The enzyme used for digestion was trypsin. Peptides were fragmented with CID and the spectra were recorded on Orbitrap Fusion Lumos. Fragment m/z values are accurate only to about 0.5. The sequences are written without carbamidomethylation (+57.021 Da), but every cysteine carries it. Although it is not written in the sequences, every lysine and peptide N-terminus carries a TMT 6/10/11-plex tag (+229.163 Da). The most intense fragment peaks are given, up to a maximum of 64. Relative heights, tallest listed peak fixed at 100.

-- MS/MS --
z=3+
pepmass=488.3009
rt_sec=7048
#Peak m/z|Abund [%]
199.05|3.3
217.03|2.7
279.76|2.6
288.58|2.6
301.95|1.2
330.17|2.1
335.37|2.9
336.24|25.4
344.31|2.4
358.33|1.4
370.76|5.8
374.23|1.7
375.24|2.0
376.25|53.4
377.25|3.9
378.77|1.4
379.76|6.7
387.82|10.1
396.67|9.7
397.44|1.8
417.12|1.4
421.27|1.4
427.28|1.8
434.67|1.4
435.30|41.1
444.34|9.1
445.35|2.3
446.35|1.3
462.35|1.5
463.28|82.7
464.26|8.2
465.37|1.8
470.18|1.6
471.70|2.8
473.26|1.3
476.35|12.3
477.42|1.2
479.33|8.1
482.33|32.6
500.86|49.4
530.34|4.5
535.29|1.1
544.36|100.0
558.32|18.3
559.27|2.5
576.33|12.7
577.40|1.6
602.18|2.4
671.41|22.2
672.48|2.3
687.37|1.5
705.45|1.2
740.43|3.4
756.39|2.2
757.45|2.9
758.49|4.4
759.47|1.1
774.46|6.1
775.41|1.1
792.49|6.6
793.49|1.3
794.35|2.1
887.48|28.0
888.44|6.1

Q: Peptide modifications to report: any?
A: The answer is no.

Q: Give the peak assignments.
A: y1 at 376.25, y2 at 463.28, y3 at 576.33, y4 at 705.45, y5 at 792.49, y5++ at 396.67, b4 at 671.41, b4++ at 336.24, b5 at 758.49, b5++ at 379.76, b6 at 887.48, b7++ at 500.86, b8++ at 544.36, y4-H2O++ at 344.31, y5-H2O at 774.46, y5-H2O++ at 387.82, b5-H2O at 740.43, b5-H2O++ at 370.76, b6-H2O++ at 435.30, a3 at 530.34, b6++ or y6-H2O++ at 444.34, b3 or y3-H2O at 558.32, parent-H2O+++ at 482.33, y1 isotope at 377.25, y2 isotope at 464.26, y3 isotope at 577.40, b4 isotope at 672.48, b5 isotope at 759.47, y5-H2O isotope at 775.41, y5 isotope at 793.49, b6 isotope at 888.44

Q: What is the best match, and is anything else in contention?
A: TNIISELSK [0.99]